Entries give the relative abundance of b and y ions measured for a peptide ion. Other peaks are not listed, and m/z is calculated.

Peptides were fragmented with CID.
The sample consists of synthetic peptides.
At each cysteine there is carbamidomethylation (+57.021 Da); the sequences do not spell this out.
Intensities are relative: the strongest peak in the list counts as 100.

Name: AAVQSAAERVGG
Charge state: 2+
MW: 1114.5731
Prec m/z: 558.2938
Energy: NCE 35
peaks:
232.13 7 [y3]; 242.15 8 [b3]; 370.21 10 [b4]; 373.69 2 [y8^2]; 388.23 24 [y4]
437.72 20 [y9^2]; 442.73 90 [b9^2]; 457.24 15 [b5]; 487.26 34 [y10^2]; 492.27 100 [b10^2]
517.27 27 [y5]; 520.78 69 [b11^2]; 522.78 8 [y11^2]; 528.28 26 [b6]; 588.31 47 [y6]
599.31 11 [b7]; 659.35 27 [y7]; 728.36 13 [b8]; 746.38 42 [y8]; 874.44 15 [y9]
884.46 31 [b9]; 973.51 1 [y10]; 983.53 7 [b10]
//

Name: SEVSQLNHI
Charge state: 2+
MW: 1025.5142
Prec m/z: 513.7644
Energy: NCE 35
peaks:
217.08 68 [b2]; 269.16 9 [y2]; 312.68 1 [y5^2]; 316.15 31 [b3]; 356.19 1 [y6^2]
383.20 33 [y3]; 403.18 10 [b4]; 405.73 31 [y7^2]; 448.22 28 [b8^2]; 470.25 36 [y8^2]
496.29 87 [y4]; 531.24 9 [b5]; 624.35 17 [y5]; 644.33 15 [b6]; 711.38 100 [y6]
758.37 5 [b7]; 810.45 90 [y7]; 895.43 5 [b8]
//

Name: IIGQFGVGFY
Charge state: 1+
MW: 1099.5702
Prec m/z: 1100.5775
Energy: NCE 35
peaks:
329.15 2 [y2]; 386.17 2 [y3]; 412.26 2 [b4]; 485.24 9 [y4]; 542.26 13 [y5]
559.32 17 [b5]; 616.35 11 [b6]; 689.33 44 [y6]; 715.41 82 [b7]; 772.44 29 [b8]
817.39 12 [y7]; 874.41 54 [y8]; 919.50 100 [b9]; 987.49 4 [y9]
//

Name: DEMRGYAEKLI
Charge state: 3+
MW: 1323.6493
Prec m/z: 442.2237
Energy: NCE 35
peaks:
132.10 2 [y1]; 187.14 1 [y3^2]; 245.19 18 [y2]; 266.61 1 [b4^2]; 287.18 7 [y5^2]
368.72 4 [y6^2]; 373.28 3 [y3]; 376.66 8 [b6^2]; 397.23 2 [y7^2]; 412.17 6 [b7^2]
475.28 10 [y8^2]; 476.70 2 [b8^2]; 502.32 13 [y4]; 532.22 7 [b4]; 540.80 100 [y9^2]
573.36 21 [y5]; 589.24 5 [b5]; 597.28 21 [b10^2]; 605.32 5 [y10^2]; 752.30 5 [b6]
//

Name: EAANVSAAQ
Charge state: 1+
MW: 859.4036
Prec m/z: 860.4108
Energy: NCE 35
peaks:
376.18 8 [y4]; 386.17 1 [b4]; 475.25 4 [y5]; 485.24 13 [b5]; 572.27 10 [b6]
589.29 7 [y6]; 643.30 37 [b7]; 660.33 9 [y7]; 714.34 100 [b8]; 731.37 2 [y8]
//

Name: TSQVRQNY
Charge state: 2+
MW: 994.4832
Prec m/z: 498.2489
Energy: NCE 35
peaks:
182.08 24 [y1]; 189.09 10 [b2]; 296.12 9 [y2]; 317.15 13 [b3]; 404.21 61 [y6^2]
407.71 100 [b7^2]; 416.21 57 [b4]; 424.18 13 [y3]; 447.73 13 [y7^2]; 572.32 15 [b5]
580.28 54 [y4]; 679.35 34 [y5]; 700.37 14 [b6]; 807.41 24 [y6]; 814.42 19 [b7]
//

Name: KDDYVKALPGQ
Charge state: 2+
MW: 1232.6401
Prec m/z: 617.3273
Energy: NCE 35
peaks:
204.10 5 [y2]; 244.13 10 [b2]; 301.15 66 [y3]; 356.72 5 [y7^2]; 359.16 17 [b3]
375.20 3 [b6^2]; 414.23 19 [y4]; 467.26 7 [b8^2]; 485.27 10 [y5]; 495.77 5 [y9^2]
515.78 12 [b9^2]; 522.22 17 [b4]; 544.29 22 [b10^2]; 553.28 24 [y10^2]; 712.44 10 [y7]
749.38 12 [b6]; 820.42 12 [b7]; 875.50 17 [y8]; 933.50 100 [b8]; 990.53 15 [y9]
1030.56 12 [b9]; 1087.58 12 [b10]; 1105.55 20 [y10]
//